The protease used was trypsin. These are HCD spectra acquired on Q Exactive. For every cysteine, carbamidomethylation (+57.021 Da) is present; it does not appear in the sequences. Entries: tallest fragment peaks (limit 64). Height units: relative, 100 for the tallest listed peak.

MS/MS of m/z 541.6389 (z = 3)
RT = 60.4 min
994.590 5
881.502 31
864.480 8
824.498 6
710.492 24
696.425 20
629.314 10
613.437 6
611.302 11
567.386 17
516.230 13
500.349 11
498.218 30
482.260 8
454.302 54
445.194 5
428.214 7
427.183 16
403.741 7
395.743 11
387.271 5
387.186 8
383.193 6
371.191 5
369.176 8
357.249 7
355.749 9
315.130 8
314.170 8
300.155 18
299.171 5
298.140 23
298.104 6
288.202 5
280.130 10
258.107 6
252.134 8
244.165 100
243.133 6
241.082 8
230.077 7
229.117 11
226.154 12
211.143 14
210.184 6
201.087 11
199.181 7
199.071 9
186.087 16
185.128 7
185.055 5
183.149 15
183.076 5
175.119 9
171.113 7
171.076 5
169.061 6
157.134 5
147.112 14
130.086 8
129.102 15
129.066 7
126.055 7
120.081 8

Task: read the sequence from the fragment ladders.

The precursor is at m/z 541.6389, its charge is 3+, and its neutral mass is 1621.895 Da.

y ladder as read from the C-terminus, with water plus a proton (19.018) as the base:
y1 147.112: +128.094 = K
y2 244.165: +97.053 = P
y3 357.249: +113.084 = L/I
y4 454.302: +97.053 = P
y5 567.386: +113.084 = L/I
y6 696.425: +129.039 = E
y8 881.502: +185.077 = a gap (could be A + N, or G + Q, in either order)
y9 994.590: +113.088 = L/I
From the end of the y ladder to the whole peptide (MH+): 628.31 = an open gap

The b series is read from the N-terminus and starts from a proton (1.007):
b ion 445.194: +444.187 = an open gap
b ion 516.230: +71.036 = A
b ion 629.314: +113.084 = L/I

Result: <gap 444.187>ALL<gap 185.077>ELPLPK, incomplete where a mass is shown. L = Leu or Ile.

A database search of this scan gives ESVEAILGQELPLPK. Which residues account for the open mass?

The gap of 444.187 is ESVE, calculated 444.186.
The gap of 185.077 is GQ, calculated 185.080.
Whole peptide: calculated 1621.893 Da, measured 1621.895.

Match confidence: very strong, 99%
Peak assignments: 129.102 is y1-H2O, 130.086 is y1-NH3, 147.112 is y1, 157.134 is internal AI-CO, 171.113 is internal LG, 183.076 is internal EA-H2O, 183.149 is internal LP-CO, 185.128 is internal AI, 186.087 is internal GQ, 199.071 is b2-H2O, 201.087 is internal EA, 211.143 is internal LP, 226.154 is y2-H2O, 229.117 is internal VE, 243.133 is internal EL, 244.165 is y2, 258.107 is internal QE, 298.140 is b3-H2O, 299.171 is internal LGQ, 300.155 is internal VEA, 314.170 is internal EAI, 315.130 is internal GQE, 357.249 is y3, 371.191 is internal QEL, 387.186 is internal SVEA, 403.741 is y7-H2O²⁺, 427.183 is b4-H2O, 428.214 is internal LGQE, 445.194 is b4, 454.302 is y4, 498.218 is b5-H2O, 516.230 is b5, 567.386 is y5, 611.302 is b6-H2O, 629.314 is b6, 696.425 is y6, 864.480 is y8-NH3, 881.502 is y8, 994.590 is y9